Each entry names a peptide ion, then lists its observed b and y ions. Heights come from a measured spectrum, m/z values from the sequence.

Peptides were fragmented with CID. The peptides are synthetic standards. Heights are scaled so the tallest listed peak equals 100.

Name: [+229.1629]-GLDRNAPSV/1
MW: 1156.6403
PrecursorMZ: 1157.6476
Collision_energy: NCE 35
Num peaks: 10
400.276 3 b2
515.303 30 b3
643.352 100 y6
671.404 16 b4
758.379 4 y7
785.447 18 b5
856.484 22 b6
871.463 2 y8
953.537 2 b7
1040.569 18 b8

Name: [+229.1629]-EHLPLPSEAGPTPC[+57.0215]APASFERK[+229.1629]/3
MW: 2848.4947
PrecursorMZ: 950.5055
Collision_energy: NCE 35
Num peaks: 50
331.213 2 y3^2
359.213 7 b1
376.276 8 y1
410.250 1 b5^2
496.272 22 b2
532.377 4 y2
566.814 3 b8^2
567.827 3 y8^2
602.332 3 b9^2
609.356 34 b3
630.843 3 b10^2
661.419 1 y3
679.369 2 b11^2
696.369 20 y10^2
706.409 4 b4
729.893 3 b12^2
778.420 2 b13^2
795.419 12 y12^2
808.488 2 y4
819.493 20 b5
823.930 10 y13^2
859.448 11 y14^2
893.953 3 b15^2
895.520 5 y5
923.970 11 y15^2
942.480 2 b16^2
967.486 1 y16^2
977.998 2 b17^2
1003.577 2 b7
1016.012 42 y17^2
1063.610 11 y7
1072.554 4 y18^2
1095.049 1 b19^2
1121.080 100 y19^2
1132.620 7 b8
1134.647 4 y8
1159.570 1 b20^2
1177.622 12 y20^2
1203.657 5 b9
1237.620 6 b21^2
1246.152 13 y21^2
1260.679 6 b10
1294.677 2 y9
1391.730 13 y10
1458.779 3 b12
1492.778 1 y11
1589.831 3 y12
1646.852 3 y13
1717.889 1 y14
1786.900 1 b15

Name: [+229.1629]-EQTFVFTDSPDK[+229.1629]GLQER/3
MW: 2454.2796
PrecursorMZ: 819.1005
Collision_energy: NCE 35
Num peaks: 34
359.213 3 b1
432.220 1 y3
480.295 50 y6^2
487.271 3 b2
537.809 7 y7^2
545.304 1 y4
586.335 6 y8^2
588.319 4 b3
602.326 3 y5
629.851 100 y9^2
687.365 2 y10^2
735.387 10 b4
737.889 2 y11^2
834.456 13 b5
860.957 3 y13^2
927.488 4 b12^2
934.491 3 y14^2
955.999 3 b13^2
959.584 4 y6
981.524 6 b6
985.015 4 y15^2
1012.541 4 b14^2
1049.044 5 y16^2
1076.570 4 b15^2
1082.572 2 b7
1141.091 13 b16^2
1171.663 3 y8
1197.599 44 b8
1258.695 4 y9
1284.631 2 b9
1373.722 1 y10
1474.770 1 y11
1496.711 9 b11
1621.838 1 y12

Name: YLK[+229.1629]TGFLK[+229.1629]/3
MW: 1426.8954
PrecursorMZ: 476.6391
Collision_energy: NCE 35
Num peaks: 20
245.184 1 y2^2
277.155 8 b2
317.710 12 b3^2
318.718 5 y3^2
368.234 9 b4^2
376.276 72 y1
396.744 17 b5^2
397.752 7 y5^2
470.279 3 b6^2
489.360 100 y2
526.821 22 b7^2
576.381 53 y6^2
632.923 1 y7^2
634.413 21 b3
636.428 39 y3
693.450 17 y4
735.460 2 b4
792.482 4 b5
794.497 4 y5
939.550 2 b6

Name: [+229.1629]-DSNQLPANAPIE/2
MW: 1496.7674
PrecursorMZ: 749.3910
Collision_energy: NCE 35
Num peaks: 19
261.145 2 y2
345.197 81 b1
358.197 28 y3
429.234 11 y4
432.229 1 b2
543.277 7 y5
546.272 7 b3
614.314 1 y6
674.331 17 b4
711.367 86 y7
787.415 100 b5
824.451 9 y8
884.468 1 b6
952.510 3 y9
955.505 7 b7
1066.553 3 y10
1069.548 19 b8
1140.585 62 b9
1153.585 55 y11

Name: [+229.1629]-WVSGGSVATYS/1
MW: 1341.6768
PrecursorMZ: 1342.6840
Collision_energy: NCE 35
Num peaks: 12
416.250 14 b1
515.318 25 b2
602.350 17 b3
659.371 11 b4
716.393 23 b5
803.425 68 b6
828.373 1 y9
902.493 71 b7
927.442 1 y10
973.530 100 b8
1074.578 76 b9
1237.641 42 b10

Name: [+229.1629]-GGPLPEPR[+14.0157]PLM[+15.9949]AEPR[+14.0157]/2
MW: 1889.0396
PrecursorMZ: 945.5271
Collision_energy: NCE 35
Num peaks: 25
286.187 33 y2
287.192 6 b1
344.213 2 b2
441.266 2 b3
486.267 1 y4
524.311 8 b8^2
554.350 11 b4
555.808 9 y9^2
651.403 1 b5
668.856 2 y11^2
702.897 1 b11^2
725.398 2 y12^2
738.416 1 b12^2
773.924 5 y13^2
780.445 100 b6
802.937 6 b13^2
843.439 7 y7
851.463 3 b14^2
877.498 27 b7
1047.615 26 b8
1110.609 45 y9
1257.752 2 b10
1475.824 1 b12
1604.867 48 b13
1701.920 2 b14

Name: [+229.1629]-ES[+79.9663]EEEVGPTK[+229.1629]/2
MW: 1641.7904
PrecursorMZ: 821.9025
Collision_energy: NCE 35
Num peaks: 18
359.213 13 b1
376.276 16 y1
477.323 2 y2
526.211 6 b2
559.301 3 y8^2
574.376 31 y3
631.398 100 y4
655.254 5 b3
730.466 43 y5
784.296 21 b4
859.509 22 y6
913.339 30 b5
988.551 21 y7
1012.407 54 b6
1069.429 16 b7
1117.594 32 y8
1267.529 2 b9
1284.592 6 y9

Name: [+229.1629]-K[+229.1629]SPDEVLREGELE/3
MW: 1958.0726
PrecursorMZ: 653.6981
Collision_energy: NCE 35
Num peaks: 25
261.145 3 y2
294.218 5 b1^2
337.734 12 b2^2
386.260 2 b3^2
443.774 100 b4^2
508.295 25 b5^2
557.829 32 b6^2
587.428 5 b1
614.371 12 b7^2
674.460 3 b2
692.422 4 b8^2
732.352 8 y6
756.943 2 b9^2
771.513 3 b3
785.454 3 b10^2
845.436 8 y7
849.975 28 b11^2
886.540 4 b4
906.517 11 b12^2
944.505 12 y8
1015.582 1 b5
1073.547 48 y9
1188.574 2 y10
1285.627 8 y11
1372.659 5 y12

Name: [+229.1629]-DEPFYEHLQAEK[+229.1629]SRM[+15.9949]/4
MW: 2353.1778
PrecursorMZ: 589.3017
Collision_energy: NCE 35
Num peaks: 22
345.197 11 b1
383.726 6 y4^2
448.913 50 y9^3
474.240 39 b2
483.766 17 y6^2
546.282 22 y11^3
547.795 100 y7^2
571.292 17 b3
595.305 11 y12^3
604.337 67 y8^2
627.656 28 y13^3
630.809 28 b8^2
649.340 11 b12^3
672.866 67 y9^2
694.838 11 b9^2
718.361 56 b4
730.356 6 b10^2
737.388 39 y10^2
794.878 11 b11^2
818.919 28 y11^2
881.424 22 b5
1010.467 44 b6